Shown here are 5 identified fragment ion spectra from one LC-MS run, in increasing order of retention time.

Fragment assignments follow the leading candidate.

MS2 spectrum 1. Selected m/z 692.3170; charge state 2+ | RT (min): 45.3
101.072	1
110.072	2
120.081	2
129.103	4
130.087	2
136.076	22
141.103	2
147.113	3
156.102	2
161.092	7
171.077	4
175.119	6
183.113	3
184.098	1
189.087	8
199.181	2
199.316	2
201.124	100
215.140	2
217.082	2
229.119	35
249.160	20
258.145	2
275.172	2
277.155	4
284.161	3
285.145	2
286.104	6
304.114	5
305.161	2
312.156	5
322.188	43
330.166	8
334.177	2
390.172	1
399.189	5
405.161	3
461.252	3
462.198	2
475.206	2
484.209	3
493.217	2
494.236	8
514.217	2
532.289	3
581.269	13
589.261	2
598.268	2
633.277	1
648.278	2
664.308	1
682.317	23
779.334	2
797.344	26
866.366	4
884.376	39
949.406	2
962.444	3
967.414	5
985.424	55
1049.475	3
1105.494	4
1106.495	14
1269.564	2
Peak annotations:
175.119: y1 +R
322.188: y2 +F
494.236: y4 +GD
581.269: y5 +S
682.317: y6 +T
797.344: y7 +D
884.376: y8 +S
985.424: y9 +T
493.217: y9^2
305.161: y2-NH3
664.308: y6-H2O
779.334: y7-H2O
390.172: y7-H2O^2
866.366: y8-H2O
967.414: y9-H2O
484.209: y9-H2O^2
598.268: y11-H2O^2
258.145: a2
161.092: int TS-CO
171.077: int TS-H2O
189.087: int TS
201.124: int DI-CO
215.140: int IT
217.082: int DT
229.119: int DI
286.104: int TSD-H2O
304.114: int TSD
312.156: int DIT-H2O
330.166: int DIT
405.161: int TSDT
120.081: F immonium
Sequence: (+42.01)-KDITSDTSGDFR [good, 85%]
Modifications: acetylation on the N-terminus | Matched intensity: 77% | From protein: Annexin A1 (ANXA1, P04083) | Protein positions: 166-177 | Species: Homo sapiens

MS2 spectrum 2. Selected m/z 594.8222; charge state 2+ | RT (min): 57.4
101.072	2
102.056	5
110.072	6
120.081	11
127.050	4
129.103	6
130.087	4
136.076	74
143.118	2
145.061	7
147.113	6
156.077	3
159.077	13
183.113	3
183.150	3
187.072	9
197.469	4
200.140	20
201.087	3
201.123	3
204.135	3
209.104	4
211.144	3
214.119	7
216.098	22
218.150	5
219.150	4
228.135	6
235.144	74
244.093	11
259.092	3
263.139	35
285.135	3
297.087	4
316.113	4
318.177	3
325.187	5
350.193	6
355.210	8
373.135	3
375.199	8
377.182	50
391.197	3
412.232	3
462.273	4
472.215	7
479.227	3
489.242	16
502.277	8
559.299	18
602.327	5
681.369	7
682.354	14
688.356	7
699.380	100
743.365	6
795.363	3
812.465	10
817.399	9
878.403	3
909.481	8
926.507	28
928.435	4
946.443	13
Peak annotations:
147.113: y1 +K
204.135: y2 +G
318.177: y3 +N
375.199: y4 +G
489.242: y5 +N
602.327: y6 +I
699.380: y7 +P
350.193: y7^2
812.465: y8 +L
926.507: y9 +N
263.139: b2 +YV
377.182: b3 +N
129.103: y1-H2O
130.087: y1-NH3
472.215: y5-NH3
682.354: y7-NH3
909.481: y9-NH3
235.144: a2
183.150: int LP-CO
200.140: int NL-CO
211.144: int LP
214.119: int VN
228.135: int NL
325.187: int NLP
136.076: Y immonium
Sequence: YVNLPINGNGK [firm, 99%]
Modifications: none | Matched intensity: 68% | From protein: Glutathione S-transferase P (GSTP1, P09211) | Protein positions: 199-209 | Species: Homo sapiens

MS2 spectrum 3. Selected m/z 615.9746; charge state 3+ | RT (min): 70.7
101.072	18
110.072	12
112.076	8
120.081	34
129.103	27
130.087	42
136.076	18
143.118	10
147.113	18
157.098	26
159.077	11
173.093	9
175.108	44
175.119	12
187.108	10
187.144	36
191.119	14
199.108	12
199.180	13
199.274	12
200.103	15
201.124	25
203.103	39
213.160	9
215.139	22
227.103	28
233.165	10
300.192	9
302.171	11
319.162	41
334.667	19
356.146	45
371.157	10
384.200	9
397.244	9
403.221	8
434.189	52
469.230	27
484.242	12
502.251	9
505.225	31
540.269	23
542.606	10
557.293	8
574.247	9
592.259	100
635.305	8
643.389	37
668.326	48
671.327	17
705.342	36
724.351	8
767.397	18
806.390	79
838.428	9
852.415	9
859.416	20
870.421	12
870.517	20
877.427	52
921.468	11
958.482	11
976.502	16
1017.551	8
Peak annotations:
147.113: y1 +K
319.162: y3 +GD
434.189: y4 +N(+0.98)
505.225: y5 +A
592.259: y6 +S
705.342: y7 +I
806.390: y8 +T
877.427: y9 +A
976.502: y10 +V
203.103: b2 +TT
671.327: b6
870.421: b8 +AQ
129.103: y1-H2O
130.087: y1-NH3
574.247: y6-H2O
859.416: y9-H2O
958.482: y10-H2O
724.351: b7-H2O
852.415: b8-H2O
175.108: a2
159.077: int SA
173.093: int AT
187.144: int TI-CO
199.108: int TP
200.103: int AQ
201.124: int IS
215.139: int TI
227.103: int PE
302.171: int TIS
356.146: int PEE
469.230: int PEEI
540.269: int PEEIA
668.326: int PEEIAQ
101.072: Q immonium
Sequence: TTPEEIAQVATISAN(+0.98)GDK [firm, 99%]
Modifications: deamidation on N15 | Matched intensity: 71% | From protein: 60 kDa heat shock protein, mitochondrial (HSPD1, P10809) | Protein positions: 163-180 | Species: Homo sapiens

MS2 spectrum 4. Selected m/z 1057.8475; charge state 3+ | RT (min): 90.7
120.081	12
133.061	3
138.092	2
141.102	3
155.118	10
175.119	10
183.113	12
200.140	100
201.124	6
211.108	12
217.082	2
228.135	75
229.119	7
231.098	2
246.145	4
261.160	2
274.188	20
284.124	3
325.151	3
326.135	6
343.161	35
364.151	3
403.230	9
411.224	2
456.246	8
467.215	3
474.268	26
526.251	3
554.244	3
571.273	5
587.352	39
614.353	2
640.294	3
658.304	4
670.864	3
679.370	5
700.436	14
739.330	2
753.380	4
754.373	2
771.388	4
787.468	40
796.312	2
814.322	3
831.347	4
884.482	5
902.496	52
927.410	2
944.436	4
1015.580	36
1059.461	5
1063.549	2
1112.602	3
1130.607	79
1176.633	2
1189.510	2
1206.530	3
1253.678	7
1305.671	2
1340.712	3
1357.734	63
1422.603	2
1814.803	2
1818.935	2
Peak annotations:
175.119: y1 +R
274.188: y2 +V
403.230: y3 +E
474.268: y4 +A
587.352: y5 +I
700.436: y6 +I
787.468: y7 +S
902.496: y8 +D
1015.580: y9 +L
1130.607: y10 +D
884.482: y8-H2O
1112.602: y10-H2O
1340.712: y12-H2O
670.864: y12-H2O^2
183.113: int IS-H2O
201.124: int IS
217.082: int DT
229.119: int DL
Sequence: (+43.01)-SHISDTSIVLSMDNNRDLDLDSIIAEVR [good, 90%]
Modifications: carbamylation on the N-terminus | Matched intensity: 46% | From protein: Keratin, type II cytoskeletal 72 (KRT72, Q14CN4) | Protein positions: 273-300 | Species: Homo sapiens

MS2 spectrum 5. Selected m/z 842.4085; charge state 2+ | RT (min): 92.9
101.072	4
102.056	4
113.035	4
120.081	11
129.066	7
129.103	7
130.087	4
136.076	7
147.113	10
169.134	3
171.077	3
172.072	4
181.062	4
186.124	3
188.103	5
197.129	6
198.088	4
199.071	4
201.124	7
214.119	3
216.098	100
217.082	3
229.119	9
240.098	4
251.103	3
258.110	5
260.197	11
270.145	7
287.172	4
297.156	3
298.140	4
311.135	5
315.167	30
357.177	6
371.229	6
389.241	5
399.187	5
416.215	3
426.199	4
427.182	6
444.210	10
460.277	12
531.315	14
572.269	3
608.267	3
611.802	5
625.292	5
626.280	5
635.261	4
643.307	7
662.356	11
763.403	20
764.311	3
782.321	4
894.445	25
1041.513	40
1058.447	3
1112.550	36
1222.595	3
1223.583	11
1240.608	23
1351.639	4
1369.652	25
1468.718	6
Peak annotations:
147.113: y1 +K
260.197: y2 +I
389.241: y3 +E
460.277: y4 +A
531.315: y5 +A
662.356: y6 +M
763.403: y7 +T
894.445: y8 +M
1041.513: y9 +F
1112.550: y10 +A
1240.608: y11 +Q
1369.652: y12 +E
1468.718: y13 +V
216.098: b2 +TN
315.167: b3 +V
444.210: b4 +E
572.269: b5 +Q
643.307: b6 +A
129.103: y1-H2O
130.087: y1-NH3
371.229: y3-H2O
1222.595: y11-H2O
1223.583: y11-NH3
611.802: y11-H2O^2
1351.639: y12-H2O
198.088: b2-H2O
199.071: b2-NH3
297.156: b3-H2O
298.140: b3-NH3
426.199: b4-H2O
427.182: b4-NH3
625.292: b6-H2O
626.280: b6-NH3
188.103: a2
287.172: a3
416.215: a4
186.124: int NV-CO
201.124: int VE-CO
214.119: int NV
229.119: int VE
240.098: int EQ-H2O
258.110: int EQ
357.177: int VEQ
101.072: Q immonium
102.056: E immonium
120.081: F immonium
Sequence: TNVEQAFMTMAAEIK [firm, 99%]
Modifications: none | Matched intensity: 87%

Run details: This one is from Homo sapiens. Experimental condition: material: saliva; clinical group: healthy; fraction: 2. Fragmentation mode: HCD.